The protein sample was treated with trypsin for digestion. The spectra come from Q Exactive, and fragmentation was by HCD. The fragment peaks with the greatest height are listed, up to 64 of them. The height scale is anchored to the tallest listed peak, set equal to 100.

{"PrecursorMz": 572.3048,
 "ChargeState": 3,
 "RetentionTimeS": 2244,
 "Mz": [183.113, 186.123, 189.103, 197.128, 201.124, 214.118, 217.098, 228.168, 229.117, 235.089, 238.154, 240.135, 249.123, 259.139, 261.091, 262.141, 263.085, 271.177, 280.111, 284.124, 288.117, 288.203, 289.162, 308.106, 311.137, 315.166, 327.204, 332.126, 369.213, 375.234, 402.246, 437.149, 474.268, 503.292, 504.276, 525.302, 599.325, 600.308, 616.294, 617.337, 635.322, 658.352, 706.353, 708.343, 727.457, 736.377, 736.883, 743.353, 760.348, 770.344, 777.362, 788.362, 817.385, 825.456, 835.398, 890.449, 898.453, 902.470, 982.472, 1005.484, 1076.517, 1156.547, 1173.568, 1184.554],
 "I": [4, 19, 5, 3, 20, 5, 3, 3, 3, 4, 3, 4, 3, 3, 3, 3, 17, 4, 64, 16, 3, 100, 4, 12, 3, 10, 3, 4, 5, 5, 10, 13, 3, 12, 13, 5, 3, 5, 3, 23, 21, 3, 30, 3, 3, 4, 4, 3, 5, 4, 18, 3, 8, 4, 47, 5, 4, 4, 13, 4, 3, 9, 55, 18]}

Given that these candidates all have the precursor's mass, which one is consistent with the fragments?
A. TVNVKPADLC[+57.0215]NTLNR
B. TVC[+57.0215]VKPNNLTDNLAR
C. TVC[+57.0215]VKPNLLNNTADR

A. The matched b and y ions number 12 for A, 1 for B and 1 for C.

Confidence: very strong, 99%
Peak identities: 1173.568 is y10; 617.337 is y5; 201.124 is b2; 777.362 is y6; 284.124 is PAD internal; 503.292 is y4; 315.166 is b3; 402.246 is y3; 1156.547 is y10-NH3; 525.302 is b5-NH3; 890.449 is y7; 600.308 is y5-NH3; 760.348 is y6-NH3; 825.456 is b8; 1005.484 is y8; 289.162 is y2; 183.113 is b2-H2O; 599.325 is y5-H2O; 1076.517 is y9